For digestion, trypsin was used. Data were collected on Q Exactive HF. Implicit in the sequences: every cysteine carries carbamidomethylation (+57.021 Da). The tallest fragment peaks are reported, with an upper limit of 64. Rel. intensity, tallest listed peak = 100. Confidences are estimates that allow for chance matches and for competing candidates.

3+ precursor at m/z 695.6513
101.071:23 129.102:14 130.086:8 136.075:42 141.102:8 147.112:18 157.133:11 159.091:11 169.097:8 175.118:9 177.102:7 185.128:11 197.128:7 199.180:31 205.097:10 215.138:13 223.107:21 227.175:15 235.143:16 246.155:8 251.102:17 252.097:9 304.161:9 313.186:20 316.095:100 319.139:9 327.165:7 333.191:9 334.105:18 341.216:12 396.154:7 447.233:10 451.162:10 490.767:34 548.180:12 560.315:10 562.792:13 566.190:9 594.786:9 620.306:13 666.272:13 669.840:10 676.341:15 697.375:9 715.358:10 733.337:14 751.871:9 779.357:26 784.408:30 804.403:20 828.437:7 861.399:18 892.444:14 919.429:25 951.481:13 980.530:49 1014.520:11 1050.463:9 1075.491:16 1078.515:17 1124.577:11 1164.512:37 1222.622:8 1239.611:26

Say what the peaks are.
| m/z | ion |
|---|---|
| 147.112 | y1 +K |
| 333.191 | y2 +W |
| 447.233 | y3 +N |
| 560.315 | y4 +L |
| 697.375 | y5 +H |
| 784.408 | y6 +S |
| 980.530 | y8 +PV |
| 490.767 | y8(2+) |
| 1124.577 | y10 +GS |
| 562.792 | y10(2+) |
| 1239.611 | y11 +D |
| 620.306 | y11(2+) |
| 669.840 | y12(2+) +V |
| 334.105 | b3 +EGM[Oxidation] |
| 129.102 | y1-H2O |
| 130.086 | y1-NH3 |
| 316.095 | b3-H2O |
| 566.190 | b5-H2O |
| 197.128 | PV internal |
| 223.107 | YS-CO internal |
| 251.102 | YS internal |
| 136.075 | imm. Y |
| 159.091 | imm. W |

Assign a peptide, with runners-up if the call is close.
* EGM[Oxidation]YSYVDGSPVSHLNWK	0.99
Likely interfering peptide: IAQWLLEM[Oxidation]GADK, 2+, precursor 695.86. Ions: b2 185.128, b3 313.186, y6 666.272, y7 779.357, y8 892.444, y9 1078.515